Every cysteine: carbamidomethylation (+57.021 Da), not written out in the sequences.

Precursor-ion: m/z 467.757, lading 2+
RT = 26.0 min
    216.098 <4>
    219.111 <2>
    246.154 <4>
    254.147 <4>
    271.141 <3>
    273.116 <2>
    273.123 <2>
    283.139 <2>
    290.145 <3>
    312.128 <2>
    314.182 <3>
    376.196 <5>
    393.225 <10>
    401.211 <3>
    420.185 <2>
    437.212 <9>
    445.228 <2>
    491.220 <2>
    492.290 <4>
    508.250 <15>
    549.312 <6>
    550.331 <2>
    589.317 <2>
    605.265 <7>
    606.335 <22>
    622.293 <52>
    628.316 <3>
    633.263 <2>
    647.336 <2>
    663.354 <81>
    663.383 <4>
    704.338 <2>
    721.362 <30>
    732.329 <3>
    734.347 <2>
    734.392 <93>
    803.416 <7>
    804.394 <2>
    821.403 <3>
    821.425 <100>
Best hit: ISAGGGVFAR (confident, 99%)
Modifications: none | Elemental formula: C41H67N13O12 | Theoretical neutral mass: 933.5032 Da | Bonds covered: 8 of 9 | Protein's organism: Caulobacter vibrioides | Observed mass: 933.499 Da | Residues the ladder does not order: A9-R10
Fragment matches: internal SAG (216.098); internal FA (219.111); y2 (246.154); b3-H2O (254.147); internal GGGV (271.141); y3-NH3 (376.196); y3 (393.225); y4 (492.290); y5 (549.312); y6 (606.335); y7 (663.354); y8 (734.392); y9-H2O (803.416); y9-NH3 (804.394); y9 (821.425)

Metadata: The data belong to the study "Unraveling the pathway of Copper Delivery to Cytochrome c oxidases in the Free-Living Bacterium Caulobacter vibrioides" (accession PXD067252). This sample is of Caulobacter vibrioides NA1000 origin. The sample: strain: NA1000; material: whole cells. The proteins underwent trypsin digestion. Instrument used: timsTOF Pro.